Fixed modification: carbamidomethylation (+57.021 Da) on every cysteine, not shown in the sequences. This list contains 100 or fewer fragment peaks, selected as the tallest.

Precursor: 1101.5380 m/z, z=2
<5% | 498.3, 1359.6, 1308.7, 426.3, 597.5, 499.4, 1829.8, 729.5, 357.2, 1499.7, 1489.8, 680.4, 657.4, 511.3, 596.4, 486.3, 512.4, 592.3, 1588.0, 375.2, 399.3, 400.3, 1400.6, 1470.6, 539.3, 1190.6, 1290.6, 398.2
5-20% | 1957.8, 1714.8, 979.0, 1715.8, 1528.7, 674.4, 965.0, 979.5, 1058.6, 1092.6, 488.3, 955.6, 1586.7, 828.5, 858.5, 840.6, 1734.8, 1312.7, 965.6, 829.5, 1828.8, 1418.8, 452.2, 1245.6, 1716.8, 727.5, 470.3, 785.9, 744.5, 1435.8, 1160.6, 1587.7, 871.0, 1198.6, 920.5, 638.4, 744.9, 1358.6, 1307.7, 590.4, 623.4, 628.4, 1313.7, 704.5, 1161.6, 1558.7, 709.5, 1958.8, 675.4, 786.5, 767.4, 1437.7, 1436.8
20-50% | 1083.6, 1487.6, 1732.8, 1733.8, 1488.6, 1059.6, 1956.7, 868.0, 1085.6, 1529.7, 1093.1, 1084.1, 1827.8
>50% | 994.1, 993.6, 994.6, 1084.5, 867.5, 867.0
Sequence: SEGPVPAEQFRNSEGELEVK
P(correct): 99%
Mods: none
Molecular formula: C94H148N26O35
Error: +0.6 ppm
Intensity explained: 34%
Backbone bonds with an ion: 13 of 19
Source protein: 30S ribosomal protein S1 (BAE27_06585, A0A1E7YN56)
Taxon: Acidithiobacillus caldus
Order not fixed by the main ion series: S1-E2, P4-V5, P6-A7, S13-E14, G15-E16, V19-K20
Peaks accounted for: 357.2 y3-H2O+; 375.2 y3+; 452.2 b5-H2O+; 470.3 b5+ or y4-H2O+; 488.3 y4+; 539.3 a6+; 638.4 b7+; 674.4 y6+; 675.4 y6+ isotope; 767.4 b8+; 867.0 y15++; 965.0 y17++; 979.0 b18++; 993.6 y18++; 1092.6 precursor-H2O++; 1160.6 y10+; 1161.6 y10+ isotope; 1198.6 b11+; 1290.6 y11-NH3+; 1307.7 y11+; 1308.7 y11+ isotope; 1312.7 b12+; 1313.7 b12+ isotope; 1418.8 y12-NH3+; 1435.8 y12+; 1436.8 y12+ isotope; 1528.7 b14+; 1714.8 b16+; 1732.8 y15+; 1733.8 y15+ isotope; 1827.8 b17+; 1828.8 b17+ isotope

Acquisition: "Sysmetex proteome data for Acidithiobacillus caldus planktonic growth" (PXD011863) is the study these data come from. Source species: Acidithiobacillus caldus. Experimental condition: material: planktonic cells. Cleaved with trypsin. Analysis was carried out on LTQ Orbitrap Elite. Expect fragment mass errors of up to 0.5 m/z.